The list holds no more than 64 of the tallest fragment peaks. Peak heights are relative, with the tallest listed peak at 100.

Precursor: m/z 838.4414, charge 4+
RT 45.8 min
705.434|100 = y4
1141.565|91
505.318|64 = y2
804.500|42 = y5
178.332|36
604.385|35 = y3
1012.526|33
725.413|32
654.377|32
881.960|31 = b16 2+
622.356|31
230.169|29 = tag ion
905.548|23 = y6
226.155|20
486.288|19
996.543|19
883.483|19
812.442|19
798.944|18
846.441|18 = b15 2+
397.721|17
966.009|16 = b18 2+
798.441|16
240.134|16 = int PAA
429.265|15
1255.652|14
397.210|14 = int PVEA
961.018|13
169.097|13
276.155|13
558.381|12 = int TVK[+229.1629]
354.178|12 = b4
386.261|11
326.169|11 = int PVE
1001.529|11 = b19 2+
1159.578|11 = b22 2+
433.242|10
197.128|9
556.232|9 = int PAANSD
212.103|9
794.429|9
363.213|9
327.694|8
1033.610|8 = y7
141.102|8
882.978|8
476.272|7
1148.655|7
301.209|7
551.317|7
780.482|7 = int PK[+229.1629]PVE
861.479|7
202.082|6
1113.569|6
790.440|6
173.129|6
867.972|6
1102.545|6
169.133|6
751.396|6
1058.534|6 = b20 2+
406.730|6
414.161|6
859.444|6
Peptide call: AQGPAASAEEPK[+229.1629]PVEAPAANSDQTVTVK[+229.1629]E
P(correct): 90%
Could also be: -
Modified residues: a TMT 6/10/11-plex tag on K12 and a TMT 6/10/11-plex tag on K28
Elemental formula: C138[13C]8H238N36[15N]2O51
Matched intensity: 42%
Bond coverage: 12 of 28
Protein match: Brain acid soluble protein 1 (BASP1, P80723)

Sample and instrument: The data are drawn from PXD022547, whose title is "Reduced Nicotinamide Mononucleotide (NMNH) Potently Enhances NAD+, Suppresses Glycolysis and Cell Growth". Source organism: Homo sapiens. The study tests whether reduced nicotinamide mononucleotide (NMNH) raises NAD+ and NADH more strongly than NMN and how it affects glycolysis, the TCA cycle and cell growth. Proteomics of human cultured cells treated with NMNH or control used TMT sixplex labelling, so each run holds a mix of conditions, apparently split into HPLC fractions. Sample details: material: cultured cells. Proteins were subjected to digestion with trypsin. Instrument: Orbitrap Fusion Lumos; fragmentation: HCD.